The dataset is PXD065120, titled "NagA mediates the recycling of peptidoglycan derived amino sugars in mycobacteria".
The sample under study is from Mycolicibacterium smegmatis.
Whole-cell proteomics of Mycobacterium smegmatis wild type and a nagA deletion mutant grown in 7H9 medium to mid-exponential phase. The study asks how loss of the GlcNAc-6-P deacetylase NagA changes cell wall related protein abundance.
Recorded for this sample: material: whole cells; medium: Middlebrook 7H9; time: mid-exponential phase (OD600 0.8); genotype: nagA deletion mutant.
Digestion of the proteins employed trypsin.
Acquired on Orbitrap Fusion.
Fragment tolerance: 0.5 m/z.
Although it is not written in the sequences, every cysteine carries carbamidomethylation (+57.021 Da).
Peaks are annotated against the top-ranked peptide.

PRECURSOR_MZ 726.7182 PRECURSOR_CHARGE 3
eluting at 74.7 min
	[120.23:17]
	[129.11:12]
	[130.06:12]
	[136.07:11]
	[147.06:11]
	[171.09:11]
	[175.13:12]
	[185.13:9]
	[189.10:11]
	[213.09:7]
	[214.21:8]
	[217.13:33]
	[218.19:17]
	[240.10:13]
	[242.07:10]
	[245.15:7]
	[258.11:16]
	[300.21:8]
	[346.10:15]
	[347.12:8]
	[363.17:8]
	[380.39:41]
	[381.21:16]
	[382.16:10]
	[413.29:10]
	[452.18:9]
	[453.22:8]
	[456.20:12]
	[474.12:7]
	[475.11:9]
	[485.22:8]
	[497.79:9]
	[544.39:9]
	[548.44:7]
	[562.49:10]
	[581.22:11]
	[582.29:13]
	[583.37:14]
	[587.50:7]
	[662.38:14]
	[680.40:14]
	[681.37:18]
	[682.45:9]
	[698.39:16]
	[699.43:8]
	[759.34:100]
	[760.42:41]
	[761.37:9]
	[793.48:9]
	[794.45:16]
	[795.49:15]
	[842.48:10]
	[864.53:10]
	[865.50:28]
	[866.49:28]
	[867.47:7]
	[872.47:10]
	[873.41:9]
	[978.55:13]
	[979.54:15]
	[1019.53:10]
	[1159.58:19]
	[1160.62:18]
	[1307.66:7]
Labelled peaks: 129.11 -> a1 | 175.13 -> y1 | 380.39 -> y7(2+) | 583.37 -> b5 | 662.38 -> y6 | 680.40 -> b6-H2O | 681.37 -> b6-NH3 | 682.45 -> b6-NH3 13C | 698.39 -> b6 | 699.43 -> b6 13C | 759.34 -> y7 | 760.42 -> y7 13C | 842.48 -> b8 | 872.47 -> y8 | 1019.53 -> y9 | 1159.58 -> b11
Best hit: RVTIIDSGSTEFLPGSLTER
P(correct): 90%
Precursor error: -0.0 ppm
Explained intensity: 38%
Bond coverage: 8 of 19
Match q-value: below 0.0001
Protein's organism: Mycolicibacterium smegmatis
Neutral mass: 2177.133 Da
Order not fixed by the main ion series: R1-I5, S7-G8, S9-E11, G15-E19